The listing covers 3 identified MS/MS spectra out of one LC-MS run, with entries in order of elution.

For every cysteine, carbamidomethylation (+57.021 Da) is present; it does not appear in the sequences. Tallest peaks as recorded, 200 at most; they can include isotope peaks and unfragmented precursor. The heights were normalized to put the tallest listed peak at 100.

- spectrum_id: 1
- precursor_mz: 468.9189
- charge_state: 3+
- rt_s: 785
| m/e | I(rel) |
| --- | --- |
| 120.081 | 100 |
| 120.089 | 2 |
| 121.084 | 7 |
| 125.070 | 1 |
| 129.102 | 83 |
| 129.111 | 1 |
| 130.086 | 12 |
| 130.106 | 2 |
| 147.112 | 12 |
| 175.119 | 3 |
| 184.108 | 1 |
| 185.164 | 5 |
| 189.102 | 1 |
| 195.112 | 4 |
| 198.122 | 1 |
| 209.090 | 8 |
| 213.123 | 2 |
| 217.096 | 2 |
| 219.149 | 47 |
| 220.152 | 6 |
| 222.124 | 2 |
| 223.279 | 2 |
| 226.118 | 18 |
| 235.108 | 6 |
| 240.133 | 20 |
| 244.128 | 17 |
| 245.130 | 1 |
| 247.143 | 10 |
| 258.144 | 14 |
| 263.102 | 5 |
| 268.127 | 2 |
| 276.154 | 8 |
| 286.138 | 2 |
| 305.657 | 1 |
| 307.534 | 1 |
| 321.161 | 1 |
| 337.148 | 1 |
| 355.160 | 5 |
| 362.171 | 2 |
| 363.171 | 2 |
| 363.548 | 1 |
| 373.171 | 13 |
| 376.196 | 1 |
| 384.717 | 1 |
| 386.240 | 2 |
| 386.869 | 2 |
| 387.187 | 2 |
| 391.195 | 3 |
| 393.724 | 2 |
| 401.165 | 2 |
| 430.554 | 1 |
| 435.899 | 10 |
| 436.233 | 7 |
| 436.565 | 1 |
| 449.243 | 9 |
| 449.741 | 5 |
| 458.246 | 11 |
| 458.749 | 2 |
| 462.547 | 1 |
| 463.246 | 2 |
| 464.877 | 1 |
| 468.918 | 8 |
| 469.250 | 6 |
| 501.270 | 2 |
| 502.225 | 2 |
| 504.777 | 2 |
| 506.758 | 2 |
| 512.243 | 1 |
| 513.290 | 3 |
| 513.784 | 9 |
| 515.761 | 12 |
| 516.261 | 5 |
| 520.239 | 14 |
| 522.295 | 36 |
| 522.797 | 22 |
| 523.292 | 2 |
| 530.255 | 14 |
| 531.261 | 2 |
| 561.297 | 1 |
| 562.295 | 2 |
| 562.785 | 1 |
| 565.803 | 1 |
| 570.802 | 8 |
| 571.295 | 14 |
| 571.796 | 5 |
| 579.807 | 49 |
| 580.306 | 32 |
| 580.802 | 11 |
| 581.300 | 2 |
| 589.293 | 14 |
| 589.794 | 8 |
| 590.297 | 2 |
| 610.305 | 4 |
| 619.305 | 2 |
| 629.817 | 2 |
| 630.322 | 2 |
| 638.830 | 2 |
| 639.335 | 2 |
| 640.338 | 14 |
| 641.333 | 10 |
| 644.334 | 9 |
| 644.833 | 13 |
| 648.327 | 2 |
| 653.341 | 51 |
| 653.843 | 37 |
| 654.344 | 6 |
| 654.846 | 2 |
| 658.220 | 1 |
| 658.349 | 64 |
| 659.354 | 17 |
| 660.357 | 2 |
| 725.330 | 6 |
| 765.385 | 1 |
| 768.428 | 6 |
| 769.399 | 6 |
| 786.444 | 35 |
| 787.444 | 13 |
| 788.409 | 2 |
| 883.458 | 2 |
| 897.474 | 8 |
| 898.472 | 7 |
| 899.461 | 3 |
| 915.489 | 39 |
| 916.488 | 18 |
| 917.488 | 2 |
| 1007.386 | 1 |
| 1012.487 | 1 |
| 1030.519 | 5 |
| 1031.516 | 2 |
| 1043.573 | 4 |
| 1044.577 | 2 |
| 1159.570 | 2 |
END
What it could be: {"VFDKEKPREEK": "confident, 99%"}
Precursor mass error: -4.3 ppm | Residues the ladder does not order: R8-E9
Ions assigned: F immonium (120.081), F immonium isotope (121.084), y1-H2O (129.102), R immonium (129.111), y1-NH3 (130.086), y1-H2O isotope (130.106), y1 (147.112), a2 (219.149), a2 isotope (220.152), int(FD-CO) (235.108), int(DK) (244.128), int(DK) isotope (245.130), b2 (247.143), y2-H2O (258.144), int(FD) (263.102), y2 (276.154), int(DKE-H2O) (355.160), b3 (362.171), int(DKE) (373.171), y6-H2O 2+ (384.717), int(KEK) (386.240), y3-H2O (387.187), int(FDK) (391.195), y6 2+ (393.724), y10 3+ (435.899), y10 3+ isotope (436.233), y10 3+ 2nd isotope (436.565), y7-H2O 2+ (449.243), y7-H2O 2+ isotope (449.741), y7 2+ (458.246), y7 2+ isotope (458.749), parent-NH3 3+ (463.246), parent 3+ (468.918), parent 3+ isotope (469.250), int(PREE) (512.243), y8-H2O 2+ (513.290), y8-NH3 2+ (513.784), int(FDKE) (520.239), y8 2+ (522.295), y8 2+ isotope (522.797), y4 (561.297), y9-H2O 2+ (570.802), y9-NH3 2+ (571.295), y9-NH3 2+ isotope (571.796), y9 2+ (579.807), y9 2+ isotope (580.306), y9 2+ 2nd isotope (580.802), y9 2+ 3rd isotope (581.300), b5 (619.305), b10 2+ (629.817), b10 2+ isotope (630.322), y5-H2O (640.338), y10-H2O 2+ (644.334), y10-NH3 2+ (644.833), y10 2+ (653.341), y10 2+ isotope (653.843), y10 2+ 2nd isotope (654.344), y10 2+ 3rd isotope (654.846), y5 (658.349), y5 isotope (659.354), y5 2nd isotope (660.357), y6-H2O (768.428), y6 (786.444), y6 isotope (787.444), y7-H2O (897.474), y7-H2O isotope (898.472), y7 (915.489), y7 isotope (916.488), y7 2nd isotope (917.488), y8 (1043.573), y8 isotope (1044.577)

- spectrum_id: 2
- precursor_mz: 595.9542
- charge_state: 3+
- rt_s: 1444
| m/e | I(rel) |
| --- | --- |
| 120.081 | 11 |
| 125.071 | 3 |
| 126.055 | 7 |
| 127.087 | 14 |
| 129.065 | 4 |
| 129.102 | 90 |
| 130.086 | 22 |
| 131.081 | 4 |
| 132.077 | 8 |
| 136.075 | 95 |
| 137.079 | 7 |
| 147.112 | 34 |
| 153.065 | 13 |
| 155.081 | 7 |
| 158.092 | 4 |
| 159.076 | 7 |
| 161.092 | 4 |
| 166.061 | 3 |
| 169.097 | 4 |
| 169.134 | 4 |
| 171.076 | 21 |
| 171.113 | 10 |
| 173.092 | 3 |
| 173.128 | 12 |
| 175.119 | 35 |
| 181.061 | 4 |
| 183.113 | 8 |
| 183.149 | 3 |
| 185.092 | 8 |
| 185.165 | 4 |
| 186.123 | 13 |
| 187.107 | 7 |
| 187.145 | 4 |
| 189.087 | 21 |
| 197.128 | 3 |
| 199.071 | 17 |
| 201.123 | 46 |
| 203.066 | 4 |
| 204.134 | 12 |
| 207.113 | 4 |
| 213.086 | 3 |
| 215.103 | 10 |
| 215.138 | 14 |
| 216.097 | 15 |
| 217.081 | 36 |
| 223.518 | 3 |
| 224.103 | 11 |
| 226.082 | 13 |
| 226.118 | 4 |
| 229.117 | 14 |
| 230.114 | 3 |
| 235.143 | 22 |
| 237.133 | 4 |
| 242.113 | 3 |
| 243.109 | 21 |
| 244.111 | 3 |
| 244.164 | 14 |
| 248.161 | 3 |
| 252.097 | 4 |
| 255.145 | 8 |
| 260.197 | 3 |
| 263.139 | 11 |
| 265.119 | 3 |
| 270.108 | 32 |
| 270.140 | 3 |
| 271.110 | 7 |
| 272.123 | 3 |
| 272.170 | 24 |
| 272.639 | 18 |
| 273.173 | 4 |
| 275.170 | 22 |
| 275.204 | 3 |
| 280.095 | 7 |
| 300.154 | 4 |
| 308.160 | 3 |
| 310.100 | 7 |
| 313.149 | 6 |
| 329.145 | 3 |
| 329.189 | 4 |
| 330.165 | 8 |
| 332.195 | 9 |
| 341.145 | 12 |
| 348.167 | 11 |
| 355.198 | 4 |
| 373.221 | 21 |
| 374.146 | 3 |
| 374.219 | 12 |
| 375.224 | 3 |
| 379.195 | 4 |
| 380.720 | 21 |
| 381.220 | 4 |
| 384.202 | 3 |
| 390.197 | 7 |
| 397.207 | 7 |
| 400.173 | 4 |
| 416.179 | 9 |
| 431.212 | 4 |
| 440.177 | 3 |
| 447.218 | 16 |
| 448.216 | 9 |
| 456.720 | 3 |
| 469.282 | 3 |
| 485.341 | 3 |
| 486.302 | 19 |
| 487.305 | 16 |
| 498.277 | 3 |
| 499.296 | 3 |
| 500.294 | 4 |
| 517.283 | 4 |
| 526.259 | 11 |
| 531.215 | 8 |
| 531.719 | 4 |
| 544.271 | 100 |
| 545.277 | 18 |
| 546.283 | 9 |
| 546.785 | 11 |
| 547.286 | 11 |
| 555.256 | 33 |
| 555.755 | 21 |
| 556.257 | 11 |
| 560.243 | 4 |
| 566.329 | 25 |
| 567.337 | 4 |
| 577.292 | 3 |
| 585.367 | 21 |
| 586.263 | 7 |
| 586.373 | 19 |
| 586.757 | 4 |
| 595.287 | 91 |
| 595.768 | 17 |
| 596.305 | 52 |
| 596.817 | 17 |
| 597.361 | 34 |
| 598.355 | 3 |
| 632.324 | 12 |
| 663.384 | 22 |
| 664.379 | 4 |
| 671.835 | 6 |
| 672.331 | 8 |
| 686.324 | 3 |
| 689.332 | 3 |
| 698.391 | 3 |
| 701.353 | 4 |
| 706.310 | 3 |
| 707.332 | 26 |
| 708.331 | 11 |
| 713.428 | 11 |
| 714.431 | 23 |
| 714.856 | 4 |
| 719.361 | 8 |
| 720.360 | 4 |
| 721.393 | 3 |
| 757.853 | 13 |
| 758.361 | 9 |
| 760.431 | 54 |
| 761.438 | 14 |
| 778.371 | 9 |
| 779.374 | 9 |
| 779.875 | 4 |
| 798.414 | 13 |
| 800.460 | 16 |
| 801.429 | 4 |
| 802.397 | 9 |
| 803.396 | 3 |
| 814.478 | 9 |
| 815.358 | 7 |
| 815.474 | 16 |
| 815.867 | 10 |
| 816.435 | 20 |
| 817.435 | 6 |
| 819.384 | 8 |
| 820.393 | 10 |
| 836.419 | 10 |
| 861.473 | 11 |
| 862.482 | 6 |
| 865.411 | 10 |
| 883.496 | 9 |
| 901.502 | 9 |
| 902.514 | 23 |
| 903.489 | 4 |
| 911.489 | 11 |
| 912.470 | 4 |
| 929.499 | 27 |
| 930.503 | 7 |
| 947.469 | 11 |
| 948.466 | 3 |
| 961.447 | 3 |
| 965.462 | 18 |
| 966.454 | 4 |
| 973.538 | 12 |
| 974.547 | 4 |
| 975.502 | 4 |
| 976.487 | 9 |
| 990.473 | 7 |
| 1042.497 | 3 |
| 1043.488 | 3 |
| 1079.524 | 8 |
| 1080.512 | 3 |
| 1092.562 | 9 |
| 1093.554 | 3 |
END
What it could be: {"KTSLSDSTTSAYPGDAGK": "confident, 99%"}
Precursor mass error: -1.2 ppm | Residues the ladder does not order: K1-D6
Ions assigned: y1-H2O (129.102), y1-NH3 (130.086), Y immonium (136.075), Y immonium isotope (137.079), y1 (147.112), y2-H2O (186.123), y2-NH3 (187.107), y2 (204.134), int(PGD) (270.108), int(PGD) isotope (271.110), y6 2+ (272.639), y3 (275.170), b3-NH3 (300.154), int(PGDA) (341.145), y4 (390.197), y5 (447.218), y6-H2O (526.259), y6 (544.271), y6 isotope (545.277), y6 2nd isotope (546.283), b6 (632.324), y7 (707.332), y7 isotope (708.331), b7 (719.361), b7 isotope (720.360), y8 (778.371), b8-H2O (802.397), b8-H2O isotope (803.396), y9 (865.411), b10-H2O (990.473), b11 (1079.524)

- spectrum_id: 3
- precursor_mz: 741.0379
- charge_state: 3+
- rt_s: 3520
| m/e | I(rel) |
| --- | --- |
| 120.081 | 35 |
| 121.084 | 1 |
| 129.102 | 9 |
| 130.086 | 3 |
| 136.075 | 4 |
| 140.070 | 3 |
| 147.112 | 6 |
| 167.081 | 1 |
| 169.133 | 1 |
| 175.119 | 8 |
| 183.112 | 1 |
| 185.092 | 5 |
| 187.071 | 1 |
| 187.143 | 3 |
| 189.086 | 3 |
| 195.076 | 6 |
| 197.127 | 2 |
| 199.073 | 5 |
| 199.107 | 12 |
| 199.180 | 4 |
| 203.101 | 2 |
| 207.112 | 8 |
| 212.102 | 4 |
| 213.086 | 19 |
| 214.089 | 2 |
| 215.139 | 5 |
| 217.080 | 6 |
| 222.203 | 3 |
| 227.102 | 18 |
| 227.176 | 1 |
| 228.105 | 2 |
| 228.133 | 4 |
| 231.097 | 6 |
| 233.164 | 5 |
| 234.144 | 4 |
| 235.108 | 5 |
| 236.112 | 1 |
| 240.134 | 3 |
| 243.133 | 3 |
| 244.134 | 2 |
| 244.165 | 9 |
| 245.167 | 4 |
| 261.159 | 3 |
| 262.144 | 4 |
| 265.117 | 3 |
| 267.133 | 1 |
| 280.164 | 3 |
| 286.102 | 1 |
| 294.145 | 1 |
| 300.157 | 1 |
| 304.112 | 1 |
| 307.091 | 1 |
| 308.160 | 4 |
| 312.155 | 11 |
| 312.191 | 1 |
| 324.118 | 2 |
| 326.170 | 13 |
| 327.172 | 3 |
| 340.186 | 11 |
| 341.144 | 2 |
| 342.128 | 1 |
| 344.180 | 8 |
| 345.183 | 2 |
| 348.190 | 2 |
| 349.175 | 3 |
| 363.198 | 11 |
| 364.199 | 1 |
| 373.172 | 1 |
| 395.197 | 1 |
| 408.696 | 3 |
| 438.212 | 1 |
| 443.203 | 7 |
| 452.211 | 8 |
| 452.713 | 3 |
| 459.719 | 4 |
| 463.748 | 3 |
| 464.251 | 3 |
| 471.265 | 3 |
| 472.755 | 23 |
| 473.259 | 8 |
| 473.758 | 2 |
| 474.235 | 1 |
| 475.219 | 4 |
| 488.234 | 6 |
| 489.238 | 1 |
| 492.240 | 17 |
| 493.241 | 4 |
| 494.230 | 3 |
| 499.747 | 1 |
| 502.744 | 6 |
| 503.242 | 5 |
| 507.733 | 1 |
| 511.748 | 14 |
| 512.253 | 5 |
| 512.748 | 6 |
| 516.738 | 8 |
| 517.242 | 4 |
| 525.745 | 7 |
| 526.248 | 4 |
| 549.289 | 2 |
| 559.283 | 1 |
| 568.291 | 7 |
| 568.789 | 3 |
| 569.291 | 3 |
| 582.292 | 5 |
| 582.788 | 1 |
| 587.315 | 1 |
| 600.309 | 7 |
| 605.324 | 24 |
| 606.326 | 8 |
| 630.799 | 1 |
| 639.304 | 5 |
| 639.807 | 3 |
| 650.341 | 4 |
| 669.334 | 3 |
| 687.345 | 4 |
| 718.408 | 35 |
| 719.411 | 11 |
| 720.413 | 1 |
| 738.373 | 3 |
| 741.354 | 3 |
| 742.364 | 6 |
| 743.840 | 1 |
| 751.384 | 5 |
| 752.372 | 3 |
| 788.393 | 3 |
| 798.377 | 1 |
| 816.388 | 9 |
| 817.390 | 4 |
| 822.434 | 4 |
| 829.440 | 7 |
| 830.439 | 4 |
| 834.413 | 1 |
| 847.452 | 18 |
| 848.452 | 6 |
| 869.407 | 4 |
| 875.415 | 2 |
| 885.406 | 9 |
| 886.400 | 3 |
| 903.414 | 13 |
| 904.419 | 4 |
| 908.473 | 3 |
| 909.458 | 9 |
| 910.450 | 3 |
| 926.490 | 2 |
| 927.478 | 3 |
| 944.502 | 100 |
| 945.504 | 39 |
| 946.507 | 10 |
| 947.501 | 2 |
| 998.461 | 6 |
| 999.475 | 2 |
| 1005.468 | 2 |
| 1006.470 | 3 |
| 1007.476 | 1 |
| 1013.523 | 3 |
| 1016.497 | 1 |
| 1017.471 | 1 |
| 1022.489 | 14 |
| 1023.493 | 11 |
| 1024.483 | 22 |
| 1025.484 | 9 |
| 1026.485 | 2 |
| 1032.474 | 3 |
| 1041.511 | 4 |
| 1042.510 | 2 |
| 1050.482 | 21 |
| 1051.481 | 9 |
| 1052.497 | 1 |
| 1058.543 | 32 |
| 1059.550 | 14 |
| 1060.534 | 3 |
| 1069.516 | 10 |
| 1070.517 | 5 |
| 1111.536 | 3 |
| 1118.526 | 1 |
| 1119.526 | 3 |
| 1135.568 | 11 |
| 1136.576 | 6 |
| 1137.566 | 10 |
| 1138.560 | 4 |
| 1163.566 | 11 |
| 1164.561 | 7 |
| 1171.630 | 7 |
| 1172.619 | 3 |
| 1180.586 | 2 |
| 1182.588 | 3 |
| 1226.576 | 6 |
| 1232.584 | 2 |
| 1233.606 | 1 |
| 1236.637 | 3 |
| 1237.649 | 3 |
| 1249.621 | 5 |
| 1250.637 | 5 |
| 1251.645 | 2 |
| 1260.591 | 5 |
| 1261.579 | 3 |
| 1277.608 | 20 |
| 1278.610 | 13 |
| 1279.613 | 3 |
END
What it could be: {"RKGEESESFLNPELLETSR": "confident, 99%"}
Precursor mass error: -4.7 ppm | Residues the ladder does not order: R1-E4, T17-S18
Ions assigned: F immonium (120.081), F immonium isotope (121.084), y1 (175.119), int(GE) (187.071), int(TS) (189.086), int(ES-H2O) (199.073), int(PE-CO) (199.107), int(LL-CO) (199.180), int(ET-CO) (203.101), int(SF-CO) (207.112), int(NP) (212.102), int(ET-H2O) (213.086), int(ET-H2O) isotope (214.089), int(EL-CO) (215.139), int(ES) (217.080), int(PE) (227.102), int(LL) (227.176), int(PE) isotope (228.105), int(LN) (228.133), int(ET) (231.097), int(FL-CO) (233.164), int(SF) (235.108), int(SF) isotope (236.112), int(EL) (243.133), int(FL) (261.159), int(SES-H2O) (286.102), int(SES) (304.112), int(LET-H2O) (326.170), int(LET-H2O) isotope (327.172), int(PEL) (340.186), int(NPE) (341.144), int(LET) (344.180), int(LET) isotope (345.183), int(SFL) (348.190), y3 (363.198), y3 isotope (364.199), b7 2+ (408.696), b8-H2O 2+ (443.203), b8 2+ (452.211), b8 2+ isotope (452.713), y8-H2O 2+ (463.748), y8-H2O 2+ isotope (464.251), b4 (471.265), y8 2+ (472.755), y8 2+ isotope (473.259), y8 2+ 2nd isotope (473.758), y4-H2O (474.235), y4 (492.240), y4 isotope (493.241), b9-H2O 2+ (516.738), b9-H2O 2+ isotope (517.242), b9 2+ (525.745), b9 2+ isotope (526.248), b10 2+ (582.292), y5-H2O (587.315), b5 (600.309), y5 (605.324), y5 isotope (606.326), b11-NH3 2+ (630.799), b11 2+ (639.304), b11 2+ isotope (639.807), b6-H2O (669.334), b6 (687.345), y6 (718.408), y6 isotope (719.411), y6 2nd isotope (720.413), b13-NH3 2+ (743.840), a7 (788.393), b7-H2O (798.377), b7 (816.388), b7 isotope (817.390), y7-H2O (829.440), y7-H2O isotope (830.439), y7 (847.452), y7 isotope (848.452), a8 (875.415), b8-H2O (885.406), b8 (903.414), b8 isotope (904.419), y8-H2O (926.490), y8-NH3 (927.478), y8 (944.502), y8 isotope (945.504), y8 2nd isotope (946.507), a9 (1022.489), a9 isotope (1023.493), y18-NH3 2+ (1024.483), b9-H2O (1032.474), y9-NH3 (1041.511), y9-NH3 isotope (1042.510), b9 (1050.482), b9 isotope (1051.481), y9 (1058.543), y9 isotope (1059.550), a10 (1135.568), a10 isotope (1136.576), b10 (1163.566), b10 isotope (1164.561), y10 (1171.630), a11 (1249.621), b11-NH3 (1260.591), b11 (1277.608), b11 isotope (1278.610), b11 2nd isotope (1279.613)

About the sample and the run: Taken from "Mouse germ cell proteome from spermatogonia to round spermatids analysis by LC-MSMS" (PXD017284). Taxon: Mus musculus. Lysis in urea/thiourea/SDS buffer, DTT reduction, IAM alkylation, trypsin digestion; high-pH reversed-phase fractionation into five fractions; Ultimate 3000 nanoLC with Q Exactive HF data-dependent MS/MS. Sample details: material: male germ cells; time: round spermatids; fraction: fraction 1. The digesting enzyme was trypsin. MS/MS on Q Exactive HF, fragmentation by HCD.